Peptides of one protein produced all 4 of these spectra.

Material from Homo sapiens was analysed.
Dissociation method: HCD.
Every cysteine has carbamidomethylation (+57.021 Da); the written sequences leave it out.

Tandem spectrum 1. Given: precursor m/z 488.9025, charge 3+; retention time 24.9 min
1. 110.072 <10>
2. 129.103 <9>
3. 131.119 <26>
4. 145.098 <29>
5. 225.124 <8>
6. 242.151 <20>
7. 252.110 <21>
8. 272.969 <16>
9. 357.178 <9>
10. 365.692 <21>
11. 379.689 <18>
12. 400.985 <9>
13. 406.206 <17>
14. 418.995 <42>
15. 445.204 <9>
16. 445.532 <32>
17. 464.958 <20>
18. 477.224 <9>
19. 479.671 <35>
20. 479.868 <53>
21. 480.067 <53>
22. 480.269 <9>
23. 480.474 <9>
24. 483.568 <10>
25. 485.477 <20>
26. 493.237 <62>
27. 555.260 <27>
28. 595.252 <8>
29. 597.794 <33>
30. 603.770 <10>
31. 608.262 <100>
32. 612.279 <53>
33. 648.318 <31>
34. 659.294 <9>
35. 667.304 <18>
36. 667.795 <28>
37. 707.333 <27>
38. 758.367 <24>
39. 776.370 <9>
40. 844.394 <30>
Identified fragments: {"406.206": "y4", "493.237": "y5 +S", "608.262": "y6 +D", "707.333": "y7 +V", "844.394": "y8 +H", "555.260": "y10^2 +HQ", "612.279": "y11^2 +N", "242.151": "b2 +LQ", "758.367": "b6", "379.689": "b6^2", "603.770": "y11-NH3^2", "667.304": "y12-H2O^2", "667.795": "y12-NH3^2", "225.124": "b2-NH3", "252.110": "internal-NH", "110.072": "imm H"}
Rank 1: LQNHQHVDSSSGR
Estimated confidence: near certain
Runners-up: none

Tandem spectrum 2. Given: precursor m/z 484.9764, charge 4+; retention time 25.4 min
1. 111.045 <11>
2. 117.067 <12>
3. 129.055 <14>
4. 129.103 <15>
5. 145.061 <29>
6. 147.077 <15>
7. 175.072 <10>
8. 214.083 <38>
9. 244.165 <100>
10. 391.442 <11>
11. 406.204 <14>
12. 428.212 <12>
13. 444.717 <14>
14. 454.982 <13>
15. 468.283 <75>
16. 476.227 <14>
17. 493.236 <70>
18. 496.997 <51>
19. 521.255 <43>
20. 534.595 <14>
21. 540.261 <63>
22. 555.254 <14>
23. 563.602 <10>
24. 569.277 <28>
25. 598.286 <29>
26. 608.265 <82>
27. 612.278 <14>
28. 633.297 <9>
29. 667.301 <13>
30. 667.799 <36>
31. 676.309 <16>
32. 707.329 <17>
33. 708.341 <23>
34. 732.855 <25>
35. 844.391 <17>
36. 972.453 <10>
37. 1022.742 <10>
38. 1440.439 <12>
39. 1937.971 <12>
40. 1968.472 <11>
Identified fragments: {"406.204": "y4", "493.236": "y5 +S", "608.265": "y6 +D", "707.329": "y7 +V", "844.391": "y8 +H", "972.453": "y9 +Q", "555.254": "y10^2 +H", "612.278": "y11^2 +N", "676.309": "y12^2 +Q", "732.855": "y13^2 +L", "521.255": "y14^3 +P", "540.261": "y15^3 +G", "569.277": "y16^3 +S", "598.286": "y17^3 +S", "145.061": "b2 +GS", "667.301": "y12-H2O^2", "667.799": "y12-NH3^2", "214.083": "b3-H2O", "117.067": "a2", "147.077": "internal-SS-CO", "175.072": "internal-SS"}
Rank 1: GSSSGPLQNHQHVDSSSGR
Estimated confidence: near certain
Runners-up: none

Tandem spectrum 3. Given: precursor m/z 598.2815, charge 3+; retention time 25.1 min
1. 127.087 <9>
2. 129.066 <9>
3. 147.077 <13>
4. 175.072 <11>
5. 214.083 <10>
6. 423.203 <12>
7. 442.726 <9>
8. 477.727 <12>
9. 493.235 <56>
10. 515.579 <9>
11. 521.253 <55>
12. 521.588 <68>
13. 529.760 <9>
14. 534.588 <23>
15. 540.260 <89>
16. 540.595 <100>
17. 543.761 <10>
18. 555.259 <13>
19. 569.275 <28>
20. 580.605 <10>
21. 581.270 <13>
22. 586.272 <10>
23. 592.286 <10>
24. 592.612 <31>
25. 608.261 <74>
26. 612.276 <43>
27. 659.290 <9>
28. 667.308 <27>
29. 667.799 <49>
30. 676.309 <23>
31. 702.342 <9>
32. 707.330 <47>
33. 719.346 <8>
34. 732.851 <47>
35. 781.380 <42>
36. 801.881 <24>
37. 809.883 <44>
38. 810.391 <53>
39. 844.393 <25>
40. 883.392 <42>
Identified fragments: {"493.235": "y5", "608.261": "y6 +D", "707.330": "y7 +V", "844.393": "y8 +H", "555.259": "y10^2 +HQ", "612.276": "y11^2 +N", "676.309": "y12^2 +Q", "732.851": "y13^2 +L", "781.380": "y14^2 +P", "521.253": "y14^3", "809.883": "y15^2 +G", "540.260": "y15^3", "569.275": "y16^3 +S", "175.072": "b2 +SS", "543.761": "b10^2", "477.727": "y9-H2O^2", "667.799": "y12-NH3^2", "214.083": "b3-H2O", "667.308": "b7-NH3", "147.077": "a2", "592.286": "precursor-H2O^3", "592.612": "precursor-NH3^3", "521.588": "y14^3 isotope", "540.595": "y15^3 isotope", "810.391": "y15^2 isotope"}
Rank 1: SSGPLQNHQHVDSSSGR
Estimated confidence: near certain
Runners-up: none

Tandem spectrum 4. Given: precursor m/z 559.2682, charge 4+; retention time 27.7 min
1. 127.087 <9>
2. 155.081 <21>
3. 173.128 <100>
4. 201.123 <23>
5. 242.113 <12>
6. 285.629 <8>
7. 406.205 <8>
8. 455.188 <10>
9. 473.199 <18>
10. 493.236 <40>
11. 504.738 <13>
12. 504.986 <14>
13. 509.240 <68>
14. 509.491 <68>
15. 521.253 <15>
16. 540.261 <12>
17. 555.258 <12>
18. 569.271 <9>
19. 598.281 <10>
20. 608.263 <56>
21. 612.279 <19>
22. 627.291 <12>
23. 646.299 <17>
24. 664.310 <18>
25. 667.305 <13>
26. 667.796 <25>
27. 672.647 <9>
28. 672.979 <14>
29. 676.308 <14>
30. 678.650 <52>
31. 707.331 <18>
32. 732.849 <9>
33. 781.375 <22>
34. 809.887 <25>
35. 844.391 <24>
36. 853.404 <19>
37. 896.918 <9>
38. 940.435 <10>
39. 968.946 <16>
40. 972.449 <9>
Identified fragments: {"406.205": "y4", "493.236": "y5 +S", "608.263": "y6 +D", "707.331": "y7 +V", "844.391": "y8 +H", "972.449": "y9 +Q", "555.258": "y10^2 +H", "612.279": "y11^2 +N", "676.308": "y12^2 +Q", "732.849": "y13^2 +L", "781.375": "y14^2 +P", "521.253": "y14^3", "809.887": "y15^2 +G", "540.261": "y15^3", "853.404": "y16^2 +S", "569.271": "y16^3", "896.918": "y17^2 +S", "598.281": "y17^3", "940.435": "y18^2 +S", "627.291": "y18^3", "968.946": "y19^2 +G", "646.299": "y19^3", "678.650": "y20^3 +P", "509.240": "y20^4", "201.123": "b2 +TV", "667.305": "y12-H2O^2", "667.796": "y12-NH3^2", "173.128": "a2", "127.087": "internal-PG-CO", "155.081": "internal-PG", "242.113": "internal-PGS", "473.199": "internal-PGSSSG", "509.491": "y20^4 isotope"}
Rank 1: TVPGSSSGPLQNHQHVDSSSGR
Estimated confidence: near certain
Runners-up: none

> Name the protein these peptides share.
AMMECR1-like protein (AMMECR1L, Q6DCA0).

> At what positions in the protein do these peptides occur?
TVPGSSSGPLQNHQHVDSSSGR (40-61), GSSSGPLQNHQHVDSSSGR (43-61), SSGPLQNHQHVDSSSGR (45-61), LQNHQHVDSSSGR (49-61).

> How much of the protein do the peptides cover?
The covered part amounts to 22 of 310 residues (7%).